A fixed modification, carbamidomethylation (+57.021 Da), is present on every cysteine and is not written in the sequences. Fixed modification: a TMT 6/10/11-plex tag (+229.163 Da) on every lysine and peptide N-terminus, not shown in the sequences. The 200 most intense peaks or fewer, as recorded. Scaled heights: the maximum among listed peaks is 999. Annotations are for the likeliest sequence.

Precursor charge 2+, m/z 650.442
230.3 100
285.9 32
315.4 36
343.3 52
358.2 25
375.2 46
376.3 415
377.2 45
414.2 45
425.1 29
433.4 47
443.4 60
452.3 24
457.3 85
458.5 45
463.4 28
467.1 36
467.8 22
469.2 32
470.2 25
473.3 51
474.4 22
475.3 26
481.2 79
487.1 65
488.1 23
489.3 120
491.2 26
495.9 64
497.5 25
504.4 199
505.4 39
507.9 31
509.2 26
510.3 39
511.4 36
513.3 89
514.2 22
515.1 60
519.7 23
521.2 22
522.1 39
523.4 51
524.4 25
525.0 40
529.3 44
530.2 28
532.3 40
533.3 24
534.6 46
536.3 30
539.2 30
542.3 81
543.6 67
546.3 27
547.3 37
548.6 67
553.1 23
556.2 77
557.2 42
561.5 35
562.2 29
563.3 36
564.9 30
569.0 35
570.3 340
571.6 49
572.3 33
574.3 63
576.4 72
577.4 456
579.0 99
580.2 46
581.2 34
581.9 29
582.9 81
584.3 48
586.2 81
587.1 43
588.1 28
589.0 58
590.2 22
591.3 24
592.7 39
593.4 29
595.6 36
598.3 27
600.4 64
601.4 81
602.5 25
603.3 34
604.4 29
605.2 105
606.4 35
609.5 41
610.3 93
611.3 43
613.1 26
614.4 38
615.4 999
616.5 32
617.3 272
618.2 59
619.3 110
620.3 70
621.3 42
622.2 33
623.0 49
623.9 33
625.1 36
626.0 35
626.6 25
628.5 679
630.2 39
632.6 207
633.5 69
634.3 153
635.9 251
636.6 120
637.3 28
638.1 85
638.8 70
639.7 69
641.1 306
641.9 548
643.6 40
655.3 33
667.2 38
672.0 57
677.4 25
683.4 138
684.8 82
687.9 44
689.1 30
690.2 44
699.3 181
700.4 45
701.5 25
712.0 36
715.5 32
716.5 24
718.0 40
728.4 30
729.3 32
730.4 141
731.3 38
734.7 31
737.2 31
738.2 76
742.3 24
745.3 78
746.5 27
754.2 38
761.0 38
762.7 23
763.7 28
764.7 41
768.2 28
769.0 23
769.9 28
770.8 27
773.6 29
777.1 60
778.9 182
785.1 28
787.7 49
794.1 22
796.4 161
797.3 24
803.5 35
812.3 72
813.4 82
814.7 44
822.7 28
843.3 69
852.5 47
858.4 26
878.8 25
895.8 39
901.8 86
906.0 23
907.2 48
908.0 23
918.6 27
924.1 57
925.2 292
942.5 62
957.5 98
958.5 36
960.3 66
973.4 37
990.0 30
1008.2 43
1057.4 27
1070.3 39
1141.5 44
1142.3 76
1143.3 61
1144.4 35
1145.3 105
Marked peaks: y1 = 376.3, b3 = 570.3, precursor-H2O²⁺ = 641.1, y3 = 617.3, y2 = 504.4, b5 = 796.4, y4 = 730.4, b4 = 683.4, y6 = 957.5, b2 = 457.3, a3 = 542.3, y3 isotope = 618.2, y1 isotope = 377.2, y2 isotope = 505.4, y4 isotope = 731.3, y6 isotope = 958.5, b5 isotope = 797.3
Rank 1: LNLILQK
Reliability: highly likely
Modifications: only the fixed ones
Molecular formula: C55[13C]8H112N12[15N]2O14
Calculated monoisotopic mass: 1298.8692 Da
Explained intensity: 18%
Order taken from the database: none

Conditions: Sample origin: Homo sapiens. The sample: run type: fraction series; material: hiPSC-derived pancreatic endocrine cells and adult pancreatic islets (mixed in TMT pool); extract: basic pH reversed-phase peptide fraction. The proteins had been digested by trypsin. How were the spectra acquired? On Orbitrap Fusion, using CID. Fragments were measured at unit resolution, so match them within 0.5 m/z.